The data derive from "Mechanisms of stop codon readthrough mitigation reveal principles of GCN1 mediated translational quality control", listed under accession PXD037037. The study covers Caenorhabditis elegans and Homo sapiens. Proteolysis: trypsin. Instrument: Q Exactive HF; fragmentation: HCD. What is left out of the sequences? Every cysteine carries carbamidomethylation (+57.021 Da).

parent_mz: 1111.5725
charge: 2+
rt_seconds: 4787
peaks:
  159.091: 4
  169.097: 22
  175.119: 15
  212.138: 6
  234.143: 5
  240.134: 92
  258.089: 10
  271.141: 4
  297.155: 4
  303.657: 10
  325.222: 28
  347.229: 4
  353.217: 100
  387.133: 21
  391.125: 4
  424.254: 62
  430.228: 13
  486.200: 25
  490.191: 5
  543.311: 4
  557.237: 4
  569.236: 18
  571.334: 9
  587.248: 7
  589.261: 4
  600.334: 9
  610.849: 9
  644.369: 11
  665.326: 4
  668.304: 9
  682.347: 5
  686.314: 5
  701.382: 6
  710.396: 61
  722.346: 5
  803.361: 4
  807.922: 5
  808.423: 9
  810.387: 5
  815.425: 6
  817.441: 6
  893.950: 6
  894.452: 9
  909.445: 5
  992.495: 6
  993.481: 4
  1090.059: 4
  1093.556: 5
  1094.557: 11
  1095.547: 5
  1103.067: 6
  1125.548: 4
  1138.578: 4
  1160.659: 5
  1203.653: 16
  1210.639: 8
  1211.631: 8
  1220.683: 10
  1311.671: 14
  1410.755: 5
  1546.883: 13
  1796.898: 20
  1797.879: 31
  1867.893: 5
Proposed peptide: VVTCEVDAQPPELGRPLWR (fairly confident)
Modifications: only the fixed ones
Formula: C98H156N28O29S
Theoretical neutral mass: 2221.1314 Da
Share of listed intensity explained: 18%
Source protein: Catechol O-methyltransferase domain-containing protein 1 (COMTD1, Q86VU5)
Precursor neutral mass: 2221.130 Da
Interpreted peaks: {"175.119": "y1", "571.334": "y4", "1220.683": "y10", "610.849": "y10^2", "710.396": "y12^2", "817.441": "y14^2", "589.261": "b5", "803.361": "b7", "1203.653": "y10-NH3", "701.382": "y12-H2O^2", "1103.067": "prec-NH3^2", "159.091": "imm(W)"}